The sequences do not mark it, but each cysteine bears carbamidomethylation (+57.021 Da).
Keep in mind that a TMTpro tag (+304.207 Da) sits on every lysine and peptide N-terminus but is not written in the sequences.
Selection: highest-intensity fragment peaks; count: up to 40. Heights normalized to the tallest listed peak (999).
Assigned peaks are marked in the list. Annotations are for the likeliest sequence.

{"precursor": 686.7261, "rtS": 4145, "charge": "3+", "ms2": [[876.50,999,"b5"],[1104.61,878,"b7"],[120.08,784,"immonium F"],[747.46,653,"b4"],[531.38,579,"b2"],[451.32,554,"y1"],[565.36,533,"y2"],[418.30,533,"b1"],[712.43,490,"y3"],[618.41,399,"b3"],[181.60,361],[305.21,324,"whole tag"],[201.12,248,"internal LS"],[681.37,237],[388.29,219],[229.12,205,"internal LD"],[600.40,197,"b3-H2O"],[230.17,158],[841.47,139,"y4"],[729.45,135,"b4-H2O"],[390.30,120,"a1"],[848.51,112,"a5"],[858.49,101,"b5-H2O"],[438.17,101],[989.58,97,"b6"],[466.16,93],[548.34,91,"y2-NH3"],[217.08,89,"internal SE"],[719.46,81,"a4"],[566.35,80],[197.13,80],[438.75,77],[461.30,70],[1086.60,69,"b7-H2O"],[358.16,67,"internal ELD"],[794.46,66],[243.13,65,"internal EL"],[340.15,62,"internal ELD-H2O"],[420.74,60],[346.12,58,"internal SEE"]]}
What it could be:
1. LLSEELDLEFNK [high]
Molecular formula: C81[13C]14H154N16[15N]4O29 | Matched intensity: 84% | Backbone bonds with an ion: 11 of 11 | Protein's organism: Mus musculus | Cleavage: one end was not made by the enzyme | Order taken from the database: none

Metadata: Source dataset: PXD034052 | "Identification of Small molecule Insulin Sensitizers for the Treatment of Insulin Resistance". Material from Mus musculus was analysed. Proteins were digested with trypsin. The peptide ions were fragmented by HCD; the mass spectrometer was Orbitrap Eclipse.